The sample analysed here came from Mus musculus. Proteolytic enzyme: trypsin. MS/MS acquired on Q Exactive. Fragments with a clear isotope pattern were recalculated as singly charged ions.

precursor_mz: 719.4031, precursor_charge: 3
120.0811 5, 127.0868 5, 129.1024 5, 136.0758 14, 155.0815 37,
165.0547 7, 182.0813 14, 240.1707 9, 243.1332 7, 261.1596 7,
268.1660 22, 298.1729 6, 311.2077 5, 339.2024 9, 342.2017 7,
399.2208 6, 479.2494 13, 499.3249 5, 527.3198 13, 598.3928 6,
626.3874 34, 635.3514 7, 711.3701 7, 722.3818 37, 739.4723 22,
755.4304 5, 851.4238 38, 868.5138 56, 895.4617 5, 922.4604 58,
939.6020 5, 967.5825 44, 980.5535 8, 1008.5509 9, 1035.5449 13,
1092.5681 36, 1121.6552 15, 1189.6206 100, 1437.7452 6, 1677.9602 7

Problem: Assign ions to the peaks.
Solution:
- 182.0813: y1 +Y
- 479.2494: y4 +PSL
- 635.3514: y5 +R
- 722.3818: y6 +S
- 851.4238: y7 +E
- 922.4604: y8 +A
- 1035.5449: y9 +L
- 1092.5681: y10 +G
- 1189.6206: y11 +P
- 527.3198: b5
- 626.3874: b6 +V
- 739.4723: b7 +L
- 868.5138: b8 +E
- 967.5825: b9 +V
- 1121.6552: b11 +PG
- 1677.9602: b16
- 499.3249: a5
- 598.3928: a6
- 127.0868: int(PG-CO)
- 155.0815: int(PG)
- 243.1332: int(LE)
- 268.1660: int(PGL)
- 339.2024: int(PGLA)
- 342.2017: int(DLL)
- 399.2208: int(GDLL)
- 136.0758: imm(Y)

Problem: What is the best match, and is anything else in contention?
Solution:
- KGDLLVLEVPGLAESRPSLY - 0.99

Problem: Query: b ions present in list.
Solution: b5, b6, b7, b8, b9, b11 and b16.

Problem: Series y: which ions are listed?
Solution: y1, y4, y5, y6, y7, y8, y9, y10 and y11.

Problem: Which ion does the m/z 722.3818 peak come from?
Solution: The signal at m/z 722.3818 is annotated y6: the last 6 residues (SRPSLY), charge 1+.

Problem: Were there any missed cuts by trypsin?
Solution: Cleavage was missed after K1, for a total of 1.